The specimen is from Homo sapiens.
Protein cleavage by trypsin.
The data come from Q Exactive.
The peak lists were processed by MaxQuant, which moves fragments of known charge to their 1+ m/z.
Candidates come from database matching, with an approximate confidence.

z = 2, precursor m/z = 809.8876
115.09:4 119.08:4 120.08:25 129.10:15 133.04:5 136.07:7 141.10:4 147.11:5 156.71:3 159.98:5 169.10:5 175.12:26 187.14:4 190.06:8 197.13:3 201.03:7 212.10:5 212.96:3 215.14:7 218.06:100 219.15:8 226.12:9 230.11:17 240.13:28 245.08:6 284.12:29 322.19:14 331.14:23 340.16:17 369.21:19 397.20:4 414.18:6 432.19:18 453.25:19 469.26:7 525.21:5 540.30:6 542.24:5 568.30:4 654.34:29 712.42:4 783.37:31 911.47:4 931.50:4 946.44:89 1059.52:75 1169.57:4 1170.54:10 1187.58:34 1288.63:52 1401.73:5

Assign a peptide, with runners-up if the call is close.
GC[Carbamidomethyl]LTQLYENAFFR
Conf.: near certain

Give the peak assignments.
218.06	b2
946.44	y7
1059.52	y8
1288.63	y10
1187.58	y9
783.37	y6
654.34	y5
175.12	y1
120.08	immonium F
331.14	b3
432.19	b4
230.11	internal-TQ
322.19	y2
1170.54	y9-17
190.06	a2
215.14	internal-LT
469.26	y3
136.07	immonium Y
414.18	b4-18
540.30	y4
1401.73	y11
212.10	internal-TQ-18
133.04	immonium C(cam)
542.24	b5-18
1169.57	y9-18
187.14	internal-LT-28
197.13	internal-LT-18

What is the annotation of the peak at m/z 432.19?
The ion observed at m/z 432.19 is b4. It represents the first 4 residues (GCLT), charge 1+.

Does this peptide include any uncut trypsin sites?
No site was missed.

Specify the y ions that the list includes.
y1, y2, y3, y4, y5, y6, y7, y8, y9, y10 and y11.